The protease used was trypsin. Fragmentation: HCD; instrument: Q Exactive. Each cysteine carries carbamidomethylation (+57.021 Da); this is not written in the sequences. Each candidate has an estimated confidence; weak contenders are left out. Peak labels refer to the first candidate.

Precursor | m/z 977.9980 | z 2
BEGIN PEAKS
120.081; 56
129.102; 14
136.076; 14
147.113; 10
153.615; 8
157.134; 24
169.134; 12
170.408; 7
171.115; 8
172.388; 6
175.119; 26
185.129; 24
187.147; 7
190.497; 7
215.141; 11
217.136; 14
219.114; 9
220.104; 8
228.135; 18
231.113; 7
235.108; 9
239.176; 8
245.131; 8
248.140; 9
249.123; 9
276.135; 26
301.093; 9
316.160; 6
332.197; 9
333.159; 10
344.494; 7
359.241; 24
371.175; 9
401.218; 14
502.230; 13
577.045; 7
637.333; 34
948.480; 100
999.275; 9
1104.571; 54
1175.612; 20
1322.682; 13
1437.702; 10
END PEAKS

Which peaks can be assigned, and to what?
* 175.119 = y1
* 359.241 = y3
* 637.333 = y5
* 948.480 = y8
* 1175.612 = y11
* 1322.682 = y12
* 1437.702 = y13
* 185.129 = b2
* 332.197 = b3
* 1104.571 = b11
* 401.218 = b4-18
* 157.134 = a2
* 219.114 = internal-FA
* 228.135 = internal-AGV
* 235.108 = internal-FS
* 276.135 = internal-FAG
* 120.081 = imm F
* 136.076 = imm Y

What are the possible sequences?
1. AIFSVDFAGVPVDYDALR: very high

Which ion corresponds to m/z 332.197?
m/z 332.197 is assigned as b3, that is, the first 3 residues (AIF), charge 1+.